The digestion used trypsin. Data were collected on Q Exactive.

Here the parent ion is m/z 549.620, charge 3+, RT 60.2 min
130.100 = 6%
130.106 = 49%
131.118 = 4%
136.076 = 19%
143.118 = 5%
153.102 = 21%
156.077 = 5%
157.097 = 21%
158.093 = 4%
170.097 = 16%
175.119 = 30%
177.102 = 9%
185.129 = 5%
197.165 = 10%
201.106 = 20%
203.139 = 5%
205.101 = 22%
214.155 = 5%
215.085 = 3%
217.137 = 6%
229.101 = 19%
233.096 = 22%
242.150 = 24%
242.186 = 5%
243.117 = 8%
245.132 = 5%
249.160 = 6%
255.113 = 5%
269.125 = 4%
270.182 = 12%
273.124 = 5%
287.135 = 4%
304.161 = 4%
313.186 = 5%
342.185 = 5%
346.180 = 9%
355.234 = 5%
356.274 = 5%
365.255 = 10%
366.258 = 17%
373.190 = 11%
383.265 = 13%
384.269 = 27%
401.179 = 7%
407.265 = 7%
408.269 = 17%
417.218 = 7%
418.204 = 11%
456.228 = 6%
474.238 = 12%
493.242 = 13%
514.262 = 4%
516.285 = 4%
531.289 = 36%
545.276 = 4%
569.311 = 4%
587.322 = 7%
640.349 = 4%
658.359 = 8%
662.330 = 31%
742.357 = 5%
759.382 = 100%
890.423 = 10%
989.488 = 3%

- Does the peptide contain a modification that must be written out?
  No.

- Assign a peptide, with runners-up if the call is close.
  1. TMLQIAVMPMLNER: almost certain

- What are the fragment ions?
  158.09 -> y1-NH3+, 175.12 -> y1+, 185.13 -> int IA, 201.11 -> int MP-CO, 205.10 -> a2+, 214.16 -> int LQ-CO, 215.09 -> b2-H2O+, 217.14 -> int ML-CO, 229.10 -> int MP, 233.10 -> b2+, 242.15 -> int LQ, 245.13 -> int ML, 287.14 -> y2-NH3+, 304.16 -> y2+, 313.19 -> int QIA, 342.19 -> int PML, 346.18 -> b3+, 355.23 -> int LQI, 373.19 -> int MLQ, 401.18 -> y3-NH3+, 418.20 -> y3+, 456.23 -> b4-H2O+, 474.24 -> b4+, 514.26 -> y4-NH3+, 531.29 -> y4+, 569.31 -> b5-H2O+, 587.32 -> b5+, 640.35 -> b6-H2O+, 658.36 -> b6+, 662.33 -> y5+, 742.36 -> y6-NH3+, 759.38 -> y6+, 890.42 -> y7+, 989.49 -> y8+

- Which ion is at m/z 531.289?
  mz=531.289; ion=y4+; description=the last 4 residues (LNER), charge 1+

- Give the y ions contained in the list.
  y1, y2, y3, y4, y5, y6, y7 and y8.

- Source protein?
  Phospholipid transfer protein (PLTP, F7CR03), residues 467 to 480.